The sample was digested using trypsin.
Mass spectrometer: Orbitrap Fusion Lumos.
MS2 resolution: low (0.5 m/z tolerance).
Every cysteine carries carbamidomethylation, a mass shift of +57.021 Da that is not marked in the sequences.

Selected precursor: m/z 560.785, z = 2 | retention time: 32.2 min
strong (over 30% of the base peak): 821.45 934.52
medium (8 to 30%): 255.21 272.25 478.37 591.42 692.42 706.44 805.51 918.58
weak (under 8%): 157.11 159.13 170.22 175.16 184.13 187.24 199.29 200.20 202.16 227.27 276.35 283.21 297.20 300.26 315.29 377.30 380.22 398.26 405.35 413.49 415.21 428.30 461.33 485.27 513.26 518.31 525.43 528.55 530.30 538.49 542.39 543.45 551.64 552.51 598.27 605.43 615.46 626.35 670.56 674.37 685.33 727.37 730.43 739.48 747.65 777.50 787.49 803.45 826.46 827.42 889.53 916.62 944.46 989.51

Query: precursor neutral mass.
1119.555 Da, from (m/z − 1.00728) × 2.

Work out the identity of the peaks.
377.30 y3; 478.37 y4; 591.42 y5; 706.44 y6; 821.45 y7; 934.52 y8; 300.26 b2; 530.30 b4; 803.45 y7-H2O; 283.21 b2-NH3; 398.26 b3-NH3; 513.26 b4-NH3; 827.42 b7-H2O; 272.25 a2; 918.58 a8

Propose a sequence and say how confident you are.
{"WLDDLTTTR": "99%"}